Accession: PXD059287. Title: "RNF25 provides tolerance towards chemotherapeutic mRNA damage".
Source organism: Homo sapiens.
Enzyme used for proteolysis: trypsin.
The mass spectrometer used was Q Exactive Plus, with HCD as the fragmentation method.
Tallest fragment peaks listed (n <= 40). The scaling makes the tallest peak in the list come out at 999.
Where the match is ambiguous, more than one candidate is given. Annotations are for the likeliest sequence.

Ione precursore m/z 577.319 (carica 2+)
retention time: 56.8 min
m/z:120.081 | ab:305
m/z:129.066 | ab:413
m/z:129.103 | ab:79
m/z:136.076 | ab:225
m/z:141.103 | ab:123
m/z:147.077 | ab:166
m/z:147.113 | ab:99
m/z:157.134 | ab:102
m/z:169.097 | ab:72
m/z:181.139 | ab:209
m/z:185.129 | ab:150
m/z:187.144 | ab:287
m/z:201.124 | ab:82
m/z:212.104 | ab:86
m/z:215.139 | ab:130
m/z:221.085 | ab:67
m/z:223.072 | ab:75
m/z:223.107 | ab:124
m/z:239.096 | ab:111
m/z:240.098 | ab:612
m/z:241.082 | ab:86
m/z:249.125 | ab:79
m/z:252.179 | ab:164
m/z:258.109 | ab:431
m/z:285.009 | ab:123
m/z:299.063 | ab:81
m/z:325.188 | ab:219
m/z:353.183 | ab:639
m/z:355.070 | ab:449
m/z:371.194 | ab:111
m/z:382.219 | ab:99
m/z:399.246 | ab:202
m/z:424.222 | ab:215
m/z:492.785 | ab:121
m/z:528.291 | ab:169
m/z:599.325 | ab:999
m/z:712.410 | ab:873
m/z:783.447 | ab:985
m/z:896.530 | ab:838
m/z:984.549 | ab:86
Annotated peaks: 120.081 [imm. F] | 157.134 [internal-LA-28] | 181.139 [y1] | 185.129 [internal-LA] | 240.098 [b2-18] | 241.082 [b2-17] | 252.179 [y2] | 258.109 [b2] | 353.183 [b3-18] | 371.194 [b3] | 382.219 [y3-17] | 399.246 [y3] | 424.222 [b4-18] | 528.291 [y4] | 599.325 [y5] | 712.410 [y6] | 783.447 [y7] | 896.530 [y8]
Best candidate: EQLAIAEFAR[+6.0201] (very strong, 99%)
Elemental formula: C45[13C]6H82N14O16
Calculated monoisotopic mass: 1152.6235 Da
Explained intensity: 69%
Bonds covered: 8 of 9
Protein: T-complex protein 1 subunit alpha (TCP1, P17987)
Protein positions: 434-443
Order not fixed by the main ion series: E1-Q2